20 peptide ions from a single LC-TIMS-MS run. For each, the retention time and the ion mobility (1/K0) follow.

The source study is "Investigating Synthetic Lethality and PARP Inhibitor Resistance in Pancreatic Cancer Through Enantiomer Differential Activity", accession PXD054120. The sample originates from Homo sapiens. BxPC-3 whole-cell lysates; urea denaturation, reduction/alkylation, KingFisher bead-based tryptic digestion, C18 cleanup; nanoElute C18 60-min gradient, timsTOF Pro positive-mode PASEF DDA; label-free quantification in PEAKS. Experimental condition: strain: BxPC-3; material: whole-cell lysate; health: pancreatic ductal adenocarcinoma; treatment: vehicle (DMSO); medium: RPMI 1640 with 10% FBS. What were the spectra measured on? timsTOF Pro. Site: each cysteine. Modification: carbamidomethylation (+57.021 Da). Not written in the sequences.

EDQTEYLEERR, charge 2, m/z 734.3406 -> 1/K0 0.982, RT 19.1 min
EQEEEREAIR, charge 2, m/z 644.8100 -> 1/K0 0.924, RT 7.5 min
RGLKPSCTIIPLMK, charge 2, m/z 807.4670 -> 1/K0 1.097, RT 29.9 min
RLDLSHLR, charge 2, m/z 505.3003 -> 1/K0 0.871, RT 20.7 min
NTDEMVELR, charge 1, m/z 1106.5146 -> 1/K0 1.174, RT 25.6 min
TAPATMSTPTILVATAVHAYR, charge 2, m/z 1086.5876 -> 1/K0 1.345, RT 43.5 min
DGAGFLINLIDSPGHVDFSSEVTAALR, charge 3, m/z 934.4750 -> 1/K0 1.003, RT 58.9 min
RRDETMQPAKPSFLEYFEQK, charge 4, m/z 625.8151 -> 1/K0 0.952, RT 35.7 min
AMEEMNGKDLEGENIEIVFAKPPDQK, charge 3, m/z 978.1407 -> 1/K0 1.156, RT 38.6 min
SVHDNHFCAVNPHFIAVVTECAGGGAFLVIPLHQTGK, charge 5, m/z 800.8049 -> 1/K0 1.097, RT 47.8 min
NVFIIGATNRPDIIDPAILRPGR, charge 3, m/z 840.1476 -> 1/K0 1.028, RT 44.6 min
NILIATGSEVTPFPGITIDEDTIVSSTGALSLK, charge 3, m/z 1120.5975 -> 1/K0 1.246, RT 59.0 min
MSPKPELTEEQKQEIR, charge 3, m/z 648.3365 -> 1/K0 0.935, RT 19.5 min
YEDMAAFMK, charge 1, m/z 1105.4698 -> 1/K0 1.184, RT 33.4 min
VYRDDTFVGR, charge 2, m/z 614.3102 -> 1/K0 0.931, RT 19.3 min
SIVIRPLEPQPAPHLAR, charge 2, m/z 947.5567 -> 1/K0 1.165, RT 29.9 min
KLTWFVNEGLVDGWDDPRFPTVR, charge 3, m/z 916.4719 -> 1/K0 1.098, RT 49.1 min
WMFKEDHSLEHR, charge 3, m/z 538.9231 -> 1/K0 0.800, RT 21.8 min
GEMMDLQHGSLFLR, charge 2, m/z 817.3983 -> 1/K0 1.081, RT 36.3 min
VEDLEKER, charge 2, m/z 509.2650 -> 1/K0 0.841, RT 27.5 min